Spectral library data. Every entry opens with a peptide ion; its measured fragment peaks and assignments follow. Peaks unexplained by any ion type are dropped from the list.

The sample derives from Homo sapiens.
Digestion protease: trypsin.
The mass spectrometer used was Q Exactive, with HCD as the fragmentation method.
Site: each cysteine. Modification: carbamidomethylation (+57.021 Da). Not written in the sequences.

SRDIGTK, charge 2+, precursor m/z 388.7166
129.102 100 y1-H2O
130.086 66 y1-NH3
147.112 87 y1
342.140 7 b3-NH3
359.167 34 b3
379.710 11 precursor-H2O++
418.264 28 y4
472.250 9 b4
529.271 50 b5
602.323 30 a6
612.307 22 b6-H2O
630.319 30 b6
Confidence: fairly confident, 85%